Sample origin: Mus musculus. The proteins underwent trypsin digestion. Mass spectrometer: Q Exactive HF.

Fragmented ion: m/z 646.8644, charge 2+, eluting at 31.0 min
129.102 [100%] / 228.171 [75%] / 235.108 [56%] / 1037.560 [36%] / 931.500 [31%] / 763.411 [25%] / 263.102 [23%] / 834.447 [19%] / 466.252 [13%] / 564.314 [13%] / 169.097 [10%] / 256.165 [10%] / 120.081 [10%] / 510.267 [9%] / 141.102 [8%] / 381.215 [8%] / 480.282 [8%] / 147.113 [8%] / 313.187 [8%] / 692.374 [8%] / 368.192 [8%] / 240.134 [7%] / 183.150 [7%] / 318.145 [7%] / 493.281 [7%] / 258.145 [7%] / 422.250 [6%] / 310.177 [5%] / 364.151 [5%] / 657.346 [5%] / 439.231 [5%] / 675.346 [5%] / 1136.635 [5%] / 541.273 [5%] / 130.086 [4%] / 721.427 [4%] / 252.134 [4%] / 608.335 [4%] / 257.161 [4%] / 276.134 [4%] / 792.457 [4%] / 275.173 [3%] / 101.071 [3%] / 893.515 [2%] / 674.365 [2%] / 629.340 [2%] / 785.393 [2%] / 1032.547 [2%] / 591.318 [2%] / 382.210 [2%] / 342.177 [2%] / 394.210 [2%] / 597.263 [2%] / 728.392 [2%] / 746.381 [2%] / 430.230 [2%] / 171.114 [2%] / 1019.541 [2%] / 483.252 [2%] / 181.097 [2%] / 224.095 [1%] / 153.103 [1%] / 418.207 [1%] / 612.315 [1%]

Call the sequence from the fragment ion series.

Precursor at m/z 646.8644 and 2+, hence neutral mass 1291.714 Da.

y fragments, read from the C-terminus, starting with one water and one proton (19.018):
y1 147.113: +128.095 = K
y2 310.177: +163.064 = Y
y3 381.215: +71.038 = A
y4 480.282: +99.067 = V
y5 608.335: +128.053 = Q
y6 721.427: +113.092 = L/I
y7 792.457: +71.030 = A
y8 893.515: +101.058 = T
y10 1037.560: +144.045 = tentatively G + S, order unknown
y11 1136.635: +99.075 = V
From the final y ion to the whole peptide (MH+): 156.09 = V with the terminal +57.02

We read the b series from the N-terminus, starting from a proton (1.007):
b2 256.165: +255.158 = tentatively R + V, order unknown
b3 313.187: +57.022 = G

From b 313.187, y 893.515 and the neutral mass: 87.03 = S

Calculated mass 1291.714 Da; matched peptide [Carbamidomethyl]-VVGSTALQVAYK. These steps cannot tell L from I.

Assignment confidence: highly likely, 85%
Peak identities:
mz,ion
101.07,Q immonium
129.10,a1
130.09,y1-NH3
147.11,y1
171.11,int. VA
228.17,a2
235.11,int. AY
256.17,b2
310.18,y2
313.19,b3
381.22,y3
382.21,b4-H2O
480.28,y4
483.25,b5-H2O
591.32,y5-NH3
608.34,y5
721.43,y6
792.46,y7
893.52,y8
1019.54,y10-H2O
1037.56,y10
1136.64,y11